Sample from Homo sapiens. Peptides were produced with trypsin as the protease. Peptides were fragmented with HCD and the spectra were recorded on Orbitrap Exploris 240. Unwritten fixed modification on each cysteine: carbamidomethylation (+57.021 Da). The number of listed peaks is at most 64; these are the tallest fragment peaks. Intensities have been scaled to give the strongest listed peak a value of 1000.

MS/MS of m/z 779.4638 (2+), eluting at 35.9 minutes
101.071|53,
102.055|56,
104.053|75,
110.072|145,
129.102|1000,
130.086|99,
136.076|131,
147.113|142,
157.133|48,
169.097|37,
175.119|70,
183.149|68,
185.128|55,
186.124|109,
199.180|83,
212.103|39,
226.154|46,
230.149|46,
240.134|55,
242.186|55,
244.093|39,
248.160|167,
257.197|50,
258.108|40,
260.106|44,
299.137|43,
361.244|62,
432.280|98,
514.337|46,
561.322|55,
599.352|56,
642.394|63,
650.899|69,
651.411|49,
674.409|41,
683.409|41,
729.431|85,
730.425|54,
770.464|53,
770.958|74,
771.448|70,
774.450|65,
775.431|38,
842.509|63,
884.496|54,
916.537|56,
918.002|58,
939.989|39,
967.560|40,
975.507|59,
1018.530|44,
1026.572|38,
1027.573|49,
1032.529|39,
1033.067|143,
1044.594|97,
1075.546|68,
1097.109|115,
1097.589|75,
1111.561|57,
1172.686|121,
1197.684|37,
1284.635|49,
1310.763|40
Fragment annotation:
  101.071 imm(Q)
  102.055 imm(E)
  129.102 y1-H2O
  130.086 y1-NH3
  147.113 y1
  230.149 a3
  240.134 b3-H2O
  248.160 y2
  361.244 y3
  432.280 y4
  514.337 b5
  561.322 y5
  599.352 b11^2
  642.394 b6
  650.899 y11^2
  674.409 y6
  770.464 prec-H2O^2
  770.958 prec-NH3^2
  916.537 y8
  1026.572 y9-H2O
  1027.573 y9-NH3
  1044.594 y9
  1172.686 y10
  1197.684 b11
  1310.763 b12
Best match: SGLKKQELLEALTK (99%)
Mods: none; Molecular formula: C69H124N18O22; Calculated mass: 1556.9138 Da; Error: -0.5 ppm; Backbone bonds with an ion: 10 of 13; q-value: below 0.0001; From protein: X-ray repair cross-complementing protein 6 (XRCC6, P12956); Position in protein: 592-605; Organism: Homo sapiens; Stretches of unproven order: S1-L3, E7-L8